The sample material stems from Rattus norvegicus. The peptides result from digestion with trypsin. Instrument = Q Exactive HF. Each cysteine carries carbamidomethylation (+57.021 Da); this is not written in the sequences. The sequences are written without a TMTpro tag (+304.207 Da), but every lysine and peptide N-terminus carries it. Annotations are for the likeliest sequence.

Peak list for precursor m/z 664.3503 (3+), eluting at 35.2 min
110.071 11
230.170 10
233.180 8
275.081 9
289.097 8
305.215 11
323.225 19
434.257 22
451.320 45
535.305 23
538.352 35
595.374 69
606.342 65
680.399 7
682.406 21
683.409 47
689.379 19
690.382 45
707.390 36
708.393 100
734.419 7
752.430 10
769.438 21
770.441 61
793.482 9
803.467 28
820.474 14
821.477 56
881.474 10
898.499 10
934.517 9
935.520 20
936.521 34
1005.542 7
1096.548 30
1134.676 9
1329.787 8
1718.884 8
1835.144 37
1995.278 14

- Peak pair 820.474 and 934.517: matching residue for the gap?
  With a residue mass of 114.043, asparagine (N) matches the gap of 114.043.

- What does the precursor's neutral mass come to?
  By the relation M = (m/z − 1.00728) × 3, M is 1990.029 Da.

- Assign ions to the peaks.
  y1	451.32
y2	538.35
y3	595.37
y4	682.41
y5	769.44
b1	434.26
b2	535.31
b3	606.34
b4	707.39
b5	820.47
b6	934.52
b4-18	689.38
cleaved tag	305.22

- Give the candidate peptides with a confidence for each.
  ETATLNCQSSGSK
Reliability: 99%
Alternatives: none found

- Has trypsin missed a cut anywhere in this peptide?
  The peptide contains none.

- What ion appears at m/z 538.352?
  Assignment for m/z 538.352: y2, i.e. the last 2 residues (SK), charge 1+.